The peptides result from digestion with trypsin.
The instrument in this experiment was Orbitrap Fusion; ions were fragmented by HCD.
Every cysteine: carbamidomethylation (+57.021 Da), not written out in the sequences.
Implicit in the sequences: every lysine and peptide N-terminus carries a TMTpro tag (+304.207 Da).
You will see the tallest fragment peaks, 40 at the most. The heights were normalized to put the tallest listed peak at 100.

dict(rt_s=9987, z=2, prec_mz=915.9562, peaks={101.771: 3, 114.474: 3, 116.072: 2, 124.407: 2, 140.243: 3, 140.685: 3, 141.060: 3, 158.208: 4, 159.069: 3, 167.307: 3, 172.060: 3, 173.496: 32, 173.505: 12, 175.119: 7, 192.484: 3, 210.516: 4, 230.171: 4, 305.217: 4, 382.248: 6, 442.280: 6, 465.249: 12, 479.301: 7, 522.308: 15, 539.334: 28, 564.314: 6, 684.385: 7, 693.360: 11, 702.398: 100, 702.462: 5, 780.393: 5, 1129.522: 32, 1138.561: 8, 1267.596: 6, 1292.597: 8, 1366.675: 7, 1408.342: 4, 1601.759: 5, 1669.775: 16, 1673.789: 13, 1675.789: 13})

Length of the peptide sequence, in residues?
Length: 13 residues.

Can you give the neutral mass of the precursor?
(m/z − 1.00728) × 2 = 1829.898 Da.

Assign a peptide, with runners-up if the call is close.
CVESFSDYPPLGR
P(correct): 99%
Close rivals: none in contention

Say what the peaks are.
  175.119 y1
  442.280 y4
  539.334 y5
  702.398 y6
  1138.561 y10
  1267.596 y11
  1366.675 y12
  465.249 b1
  564.314 b2
  693.360 b3
  780.393 b4
  1129.522 b7
  1292.597 b8
  522.308 y5-NH3
  305.217 cleaved tag

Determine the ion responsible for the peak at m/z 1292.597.
The peak at m/z 1292.597 is assigned to b8, which represents the first 8 residues (CVESFSDY), charge 1+.

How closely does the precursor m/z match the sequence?
Calc. m/z 915.9544, error +1.9 ppm.

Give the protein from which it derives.
Elongation factor 1-alpha 1 (Eef1a1, P10126), residues 411 to 423.